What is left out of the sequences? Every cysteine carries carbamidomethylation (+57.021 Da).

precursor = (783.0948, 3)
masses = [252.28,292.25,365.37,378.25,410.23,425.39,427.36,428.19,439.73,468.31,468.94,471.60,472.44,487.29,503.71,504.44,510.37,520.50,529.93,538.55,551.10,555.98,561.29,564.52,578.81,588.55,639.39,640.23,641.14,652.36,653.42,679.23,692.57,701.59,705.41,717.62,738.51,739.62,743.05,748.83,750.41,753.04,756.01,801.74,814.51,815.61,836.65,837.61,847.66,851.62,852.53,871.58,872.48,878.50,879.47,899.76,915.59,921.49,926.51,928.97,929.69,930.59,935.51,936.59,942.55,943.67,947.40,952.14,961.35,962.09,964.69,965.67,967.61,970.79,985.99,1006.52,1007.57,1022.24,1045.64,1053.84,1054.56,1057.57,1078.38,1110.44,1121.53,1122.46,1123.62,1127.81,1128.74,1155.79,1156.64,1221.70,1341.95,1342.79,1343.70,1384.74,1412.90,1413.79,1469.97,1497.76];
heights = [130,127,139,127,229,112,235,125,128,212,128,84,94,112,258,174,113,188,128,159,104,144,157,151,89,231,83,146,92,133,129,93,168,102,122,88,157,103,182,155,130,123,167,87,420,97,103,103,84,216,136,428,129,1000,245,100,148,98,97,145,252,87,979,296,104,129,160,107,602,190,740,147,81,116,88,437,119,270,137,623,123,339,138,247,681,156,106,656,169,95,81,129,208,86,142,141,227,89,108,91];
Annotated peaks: y5 = 652.36, y7 = 878.50, y8 = 935.51, y8++ = 468.31, y9 = 1006.52, y10 = 1121.53, y10++ = 561.29, y12++ = 692.57, y17++ = 961.35, y19++ = 1053.84, y20++ = 1110.44, b4 = 427.36, b7 = 738.51, b8 = 851.62, b9 = 964.69, b10 = 1127.81, b10++ = 564.52, b12 = 1341.95, b13 = 1412.90, b14 = 1469.97, b8 isotope = 852.53, y7 isotope = 879.47, y8 isotope = 936.59, b9 isotope = 965.67, y9 isotope = 1007.57, y10 isotope = 1122.46, b10 isotope = 1128.74, b12 isotope = 1342.79, b13 isotope = 1413.79
Peptide: KIGQPTLLLYVDAGPETM[Oxidation]TKR - 0.99
Precursor mass error: +0.4 ppm; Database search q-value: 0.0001; Measured neutral mass: 2346.263 Da

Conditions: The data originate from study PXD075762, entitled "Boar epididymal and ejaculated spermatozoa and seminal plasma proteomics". Sample from Sus scrofa domesticus. Sample conditions: strain: Pietrain; material: epididymal spermatozoa; health: mature fertile; fraction: gel band 14; extract: SDS extraction, SDS-PAGE in-gel tryptic digest. The protease used was trypsin. Instrument: LTQ Orbitrap Velos, CID. Fragment tolerance: 0.5 m/z.